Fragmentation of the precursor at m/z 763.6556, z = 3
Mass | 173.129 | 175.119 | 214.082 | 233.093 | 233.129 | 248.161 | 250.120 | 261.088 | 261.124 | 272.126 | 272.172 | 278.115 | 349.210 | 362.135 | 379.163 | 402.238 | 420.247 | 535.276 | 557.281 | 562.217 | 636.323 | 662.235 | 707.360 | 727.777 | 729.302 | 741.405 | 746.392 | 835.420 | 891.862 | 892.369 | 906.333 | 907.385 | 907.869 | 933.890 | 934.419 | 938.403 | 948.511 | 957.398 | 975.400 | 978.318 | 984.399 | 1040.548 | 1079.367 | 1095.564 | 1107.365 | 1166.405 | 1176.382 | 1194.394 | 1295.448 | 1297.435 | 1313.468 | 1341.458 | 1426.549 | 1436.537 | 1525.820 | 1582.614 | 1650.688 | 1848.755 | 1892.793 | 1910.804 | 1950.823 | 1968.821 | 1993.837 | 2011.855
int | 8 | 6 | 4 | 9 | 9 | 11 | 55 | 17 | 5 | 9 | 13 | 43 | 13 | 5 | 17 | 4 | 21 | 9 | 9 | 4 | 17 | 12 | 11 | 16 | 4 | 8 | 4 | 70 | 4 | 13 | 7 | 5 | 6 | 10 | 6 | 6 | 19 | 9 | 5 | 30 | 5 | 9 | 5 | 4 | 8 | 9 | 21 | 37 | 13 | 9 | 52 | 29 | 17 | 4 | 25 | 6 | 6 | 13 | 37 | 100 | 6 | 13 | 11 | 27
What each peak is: y2 +TK at 248.161, y3 +T at 349.210, y4 +A at 420.247, y5 +D at 535.276, y6 +T at 636.323, y7 +A at 707.360, y9 +AG at 835.420, y10 +L at 948.511, y11 +F at 1095.564, y16 at 1650.688, y17^2 +Y at 907.385, y18 +P at 1910.804, y19 +T at 2011.855, b2 +NY at 278.115, b3 +T at 379.163, b8 at 978.318, b9 +E at 1107.365, b10 +S at 1194.394, b11 +F at 1341.458, b14 +LAG at 1582.614, y4-H2O at 402.238, y18-H2O at 1892.793, y19-H2O at 1993.837, b2-NH3 at 261.088, b3-NH3 at 362.135, b10-H2O at 1176.382, b12-H2O at 1436.537, a2 at 250.120, a9 at 1079.367, a10 at 1166.405, a11 at 1313.468, int PY-CO at 233.129, int PY at 261.124
Leading candidate: NYTPYEGDESFLAGATDATTK with a calcium ion in place of two protons (+37.947 Da) (unlocalised) [good, 90%]
Neutral mass: 2287.945 Da

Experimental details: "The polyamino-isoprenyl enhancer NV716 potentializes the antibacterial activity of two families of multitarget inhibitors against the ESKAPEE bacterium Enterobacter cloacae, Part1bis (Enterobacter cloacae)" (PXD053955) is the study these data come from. The sample comes from Enterobacter cloacae. Enzyme: trypsin. The peptides were measured on Q Exactive Plus. Where isotope peaks gave a fragment's charge, it was converted to its singly charged m/z.